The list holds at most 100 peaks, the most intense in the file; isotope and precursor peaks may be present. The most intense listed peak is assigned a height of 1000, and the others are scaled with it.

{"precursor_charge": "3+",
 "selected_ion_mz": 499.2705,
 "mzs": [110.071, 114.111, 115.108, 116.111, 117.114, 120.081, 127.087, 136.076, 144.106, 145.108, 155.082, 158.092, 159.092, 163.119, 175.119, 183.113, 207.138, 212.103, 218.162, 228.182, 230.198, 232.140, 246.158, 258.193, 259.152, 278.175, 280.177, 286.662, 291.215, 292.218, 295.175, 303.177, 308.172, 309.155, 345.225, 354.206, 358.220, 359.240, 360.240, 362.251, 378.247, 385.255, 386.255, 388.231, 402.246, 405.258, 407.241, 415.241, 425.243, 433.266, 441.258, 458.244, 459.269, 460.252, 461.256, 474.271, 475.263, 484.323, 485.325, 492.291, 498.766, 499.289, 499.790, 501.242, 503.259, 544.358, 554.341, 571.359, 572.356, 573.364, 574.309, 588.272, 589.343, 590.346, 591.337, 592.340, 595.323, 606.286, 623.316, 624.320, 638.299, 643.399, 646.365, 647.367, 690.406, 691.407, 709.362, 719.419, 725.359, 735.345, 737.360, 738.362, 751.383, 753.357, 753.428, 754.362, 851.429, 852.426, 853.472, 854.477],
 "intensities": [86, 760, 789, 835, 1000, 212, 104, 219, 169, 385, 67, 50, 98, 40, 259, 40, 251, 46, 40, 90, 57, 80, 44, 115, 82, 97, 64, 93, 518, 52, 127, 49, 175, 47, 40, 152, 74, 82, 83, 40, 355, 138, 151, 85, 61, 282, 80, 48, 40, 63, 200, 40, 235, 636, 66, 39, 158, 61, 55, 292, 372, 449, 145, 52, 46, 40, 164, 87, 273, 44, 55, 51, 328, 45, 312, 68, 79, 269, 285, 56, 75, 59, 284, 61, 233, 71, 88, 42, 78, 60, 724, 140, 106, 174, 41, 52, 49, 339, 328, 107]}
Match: [iTRAQ4plex]-LSDYNIGPNSK[iTRAQ4plex]
Assignment confidence: almost certain
Modified residues: an iTRAQ 4-plex tag on the N-terminus and an iTRAQ 4-plex tag on K11; Theoretical neutral mass: 1494.7922 Da; Mass error: -1.7 ppm; Share of listed intensity explained: 51%; Backbone bonds with an ion: 10 of 10; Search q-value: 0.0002; Observed mass: 1494.790 Da
Assignments: 114.11: tag reporter; 115.11: tag reporter; 116.11: tag reporter; 117.11: tag reporter; 136.08: immonium Y; 145.11: cleaved tag; 230.20: a1; 258.19: b1; 286.66: y4-NH3++; 291.22: y1; 292.22: y1 M+1; 295.18: y4++; 345.23: b2; 360.24: y2-H2O; 378.25: y2; 460.25: b3; 461.26: b3 M+1; 475.26: y3-NH3; 492.29: y3; 589.34: y4; 590.35: y4 M+1; 595.32: a4; 623.32: b4; 624.32: b4 M+1; 646.37: y5; 647.37: y5 M+1; 709.36: a5; 737.36: b5; 738.36: b5 M+1

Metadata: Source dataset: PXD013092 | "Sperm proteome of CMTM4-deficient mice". Material from Mus musculus was analysed. Protease: trypsin. The peptides were measured on Q Exactive.